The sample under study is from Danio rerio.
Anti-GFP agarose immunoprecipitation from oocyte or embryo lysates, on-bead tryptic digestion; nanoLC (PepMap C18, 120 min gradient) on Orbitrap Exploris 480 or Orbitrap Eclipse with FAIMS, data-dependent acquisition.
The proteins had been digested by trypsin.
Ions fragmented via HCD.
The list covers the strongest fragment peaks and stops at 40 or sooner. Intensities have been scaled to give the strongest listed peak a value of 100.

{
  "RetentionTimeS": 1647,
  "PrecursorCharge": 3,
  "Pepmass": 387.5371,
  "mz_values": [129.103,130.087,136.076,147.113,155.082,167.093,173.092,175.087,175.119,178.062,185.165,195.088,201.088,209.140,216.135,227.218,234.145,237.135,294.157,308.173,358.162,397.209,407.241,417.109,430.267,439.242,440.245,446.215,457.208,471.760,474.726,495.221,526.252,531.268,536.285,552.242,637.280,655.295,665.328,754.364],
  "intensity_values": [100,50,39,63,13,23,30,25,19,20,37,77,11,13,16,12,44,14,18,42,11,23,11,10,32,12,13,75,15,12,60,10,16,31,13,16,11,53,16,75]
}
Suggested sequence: VLGHVEEYSK
Match confidence: 99%
Modifications: none | Molecular formula: C52H81N13O17 | Precursor error: +1.8 ppm | Intensity explained: 77% | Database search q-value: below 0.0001 | From protein: Very-long-chain (3R)-3-hydroxyacyl-CoA dehydratase (hacd2, A0A8M1PG07) | Stretches of unproven order: none
Fragment matches: 129.103: y1-H2O+, 130.087: y1-NH3+, 136.076: Imm-Y, 147.113: y1+, 167.093: internal GH-CO, 185.165: a2+, 195.088: internal GH, 209.140: internal HV-CO, 216.135: y2-H2O+, 234.145: y2+, 237.135: internal HV, 294.157: internal GHV, 308.173: internal LGH, 358.162: internal VEE, 397.209: y3+, 407.241: b4+, 446.215: y7++, 474.726: y8++, 495.221: internal HVEE, 526.252: y4+, 531.268: y9++, 637.280: y5-H2O+, 655.295: y5+, 754.364: y6+